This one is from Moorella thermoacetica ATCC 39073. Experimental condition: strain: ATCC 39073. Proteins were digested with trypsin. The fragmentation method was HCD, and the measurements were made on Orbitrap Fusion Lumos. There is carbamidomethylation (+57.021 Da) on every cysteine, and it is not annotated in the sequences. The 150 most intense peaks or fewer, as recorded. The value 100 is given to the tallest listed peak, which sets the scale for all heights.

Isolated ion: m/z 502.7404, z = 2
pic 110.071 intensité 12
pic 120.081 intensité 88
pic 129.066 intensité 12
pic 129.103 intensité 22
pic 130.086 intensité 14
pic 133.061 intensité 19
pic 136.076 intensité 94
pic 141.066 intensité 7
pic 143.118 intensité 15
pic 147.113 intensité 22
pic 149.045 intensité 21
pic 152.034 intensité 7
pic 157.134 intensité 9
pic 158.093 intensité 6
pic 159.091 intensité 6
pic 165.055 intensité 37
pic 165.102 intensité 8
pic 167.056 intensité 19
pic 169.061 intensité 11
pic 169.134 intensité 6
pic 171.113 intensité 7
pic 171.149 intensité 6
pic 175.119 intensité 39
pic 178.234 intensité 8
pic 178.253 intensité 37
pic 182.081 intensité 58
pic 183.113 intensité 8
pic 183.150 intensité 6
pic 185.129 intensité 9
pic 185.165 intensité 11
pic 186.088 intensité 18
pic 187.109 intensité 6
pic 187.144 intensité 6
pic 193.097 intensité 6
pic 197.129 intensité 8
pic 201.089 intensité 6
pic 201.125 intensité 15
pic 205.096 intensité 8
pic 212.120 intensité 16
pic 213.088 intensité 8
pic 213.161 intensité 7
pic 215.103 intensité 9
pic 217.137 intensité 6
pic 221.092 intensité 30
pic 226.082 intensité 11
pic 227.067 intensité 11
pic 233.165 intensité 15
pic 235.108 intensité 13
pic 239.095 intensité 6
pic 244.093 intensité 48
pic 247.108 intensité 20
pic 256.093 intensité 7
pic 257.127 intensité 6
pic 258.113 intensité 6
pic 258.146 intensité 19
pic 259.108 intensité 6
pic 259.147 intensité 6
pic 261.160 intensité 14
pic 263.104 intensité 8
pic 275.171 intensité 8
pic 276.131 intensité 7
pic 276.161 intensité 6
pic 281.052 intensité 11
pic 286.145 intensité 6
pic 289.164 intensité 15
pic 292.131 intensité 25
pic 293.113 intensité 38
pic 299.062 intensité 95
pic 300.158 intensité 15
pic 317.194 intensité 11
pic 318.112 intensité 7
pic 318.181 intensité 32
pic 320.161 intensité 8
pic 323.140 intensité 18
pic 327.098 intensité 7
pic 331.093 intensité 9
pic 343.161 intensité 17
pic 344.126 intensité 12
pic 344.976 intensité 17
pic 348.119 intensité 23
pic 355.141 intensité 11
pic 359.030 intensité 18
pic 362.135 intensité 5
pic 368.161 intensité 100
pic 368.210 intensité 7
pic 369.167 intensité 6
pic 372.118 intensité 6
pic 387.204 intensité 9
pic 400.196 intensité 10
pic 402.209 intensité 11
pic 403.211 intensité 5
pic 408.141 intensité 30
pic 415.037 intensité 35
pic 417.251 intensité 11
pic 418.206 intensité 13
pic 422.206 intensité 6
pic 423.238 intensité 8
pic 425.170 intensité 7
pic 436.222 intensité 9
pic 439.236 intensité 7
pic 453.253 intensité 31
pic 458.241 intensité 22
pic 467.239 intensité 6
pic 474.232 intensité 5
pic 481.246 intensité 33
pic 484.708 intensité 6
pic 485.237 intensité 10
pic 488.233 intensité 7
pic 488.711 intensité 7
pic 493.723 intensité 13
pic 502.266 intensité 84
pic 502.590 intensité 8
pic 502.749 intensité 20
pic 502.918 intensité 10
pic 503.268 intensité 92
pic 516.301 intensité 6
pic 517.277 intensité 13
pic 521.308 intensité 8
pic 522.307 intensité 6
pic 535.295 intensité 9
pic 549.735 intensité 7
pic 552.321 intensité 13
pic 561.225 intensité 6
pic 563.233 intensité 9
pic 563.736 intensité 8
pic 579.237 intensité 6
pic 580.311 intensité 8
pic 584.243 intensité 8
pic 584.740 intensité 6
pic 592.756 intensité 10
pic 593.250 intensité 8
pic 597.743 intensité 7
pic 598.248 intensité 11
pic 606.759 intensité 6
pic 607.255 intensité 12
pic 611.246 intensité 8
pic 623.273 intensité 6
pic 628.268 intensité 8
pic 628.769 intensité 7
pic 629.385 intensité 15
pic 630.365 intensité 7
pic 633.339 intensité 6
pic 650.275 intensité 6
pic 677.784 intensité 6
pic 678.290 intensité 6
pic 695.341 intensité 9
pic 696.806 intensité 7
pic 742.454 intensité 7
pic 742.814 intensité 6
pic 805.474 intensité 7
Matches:
1. YGFLVDQY	high, 98%
Elemental formula: C49H65N9O14
Calculated monoisotopic mass: 1003.4651 Da
Share of listed intensity explained: 28%
Backbone bonds with an ion: 6 of 7
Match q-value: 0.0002
Observed mass: 1003.466 Da
Termini: one end was not made by the enzyme
Annotation: 182.081: y1; 425.170: y3; 221.092: b2; 368.161: b3; 481.246: b4; 580.311: b5; 695.341: b6; 292.131: y2-H2O; 293.113: y2-NH3; 408.141: y3-NH3; 193.097: a2; 453.253: a4; 552.321: a5; 318.181: internal GFL; 343.161: internal VDQ; 417.251: internal GFLV; 120.081: imm. F; 136.076: imm. Y; 369.167: b3 isotope